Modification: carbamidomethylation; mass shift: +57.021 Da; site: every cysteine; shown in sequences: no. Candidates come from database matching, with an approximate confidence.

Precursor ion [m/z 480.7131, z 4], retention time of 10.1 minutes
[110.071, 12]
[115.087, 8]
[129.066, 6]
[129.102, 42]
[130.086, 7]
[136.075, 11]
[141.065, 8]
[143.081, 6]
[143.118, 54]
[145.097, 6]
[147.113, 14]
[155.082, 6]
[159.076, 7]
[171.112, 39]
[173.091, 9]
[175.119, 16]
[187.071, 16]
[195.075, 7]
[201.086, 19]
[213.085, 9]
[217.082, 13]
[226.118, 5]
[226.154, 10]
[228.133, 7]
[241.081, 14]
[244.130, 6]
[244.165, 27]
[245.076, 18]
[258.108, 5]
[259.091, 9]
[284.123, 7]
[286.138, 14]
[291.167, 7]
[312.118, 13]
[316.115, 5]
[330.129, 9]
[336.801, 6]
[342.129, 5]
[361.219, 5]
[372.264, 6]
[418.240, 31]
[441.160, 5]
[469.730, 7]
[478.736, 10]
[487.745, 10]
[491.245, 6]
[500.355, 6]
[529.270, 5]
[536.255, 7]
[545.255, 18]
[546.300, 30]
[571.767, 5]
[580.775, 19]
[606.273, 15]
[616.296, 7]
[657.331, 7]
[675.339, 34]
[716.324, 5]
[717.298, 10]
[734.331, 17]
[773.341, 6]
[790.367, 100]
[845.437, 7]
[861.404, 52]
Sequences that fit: {"EEAEETAADEDDDKKPK": "99%"}
Modifications: none
Chemical formula: C77H122N20O37
Theoretical neutral mass: 1918.8280 Da
Precursor error: -2.4 ppm
Matched intensity: 29%
Bonds covered: 11 of 16
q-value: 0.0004
Termini: one end was not made by the enzyme
Order not fixed by the main ion series: E4-T6
Interpreted peaks: [(129.102, "y1-H2O"), (130.086, "y1-NH3"), (147.113, "y1"), (226.118, "internal TAA-H2O"), (226.154, "y2-H2O"), (241.081, "b2-H2O"), (244.130, "internal TAA"), (244.165, "y2"), (258.108, "internal AAD"), (259.091, "b2"), (312.118, "b3-H2O"), (316.115, "internal ADE"), (330.129, "b3"), (372.264, "y3"), (441.160, "b4-H2O"), (478.736, "y8-H2O++"), (487.745, "y8++"), (500.355, "y4"), (536.255, "y9-H2O++"), (545.255, "y9++"), (571.767, "y10-H2O++"), (580.775, "y10++"), (616.296, "y11++"), (845.437, "y7")]

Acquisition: The digest was prepared with trypsin. Acquisition details: instrument Q Exactive, fragmentation HCD.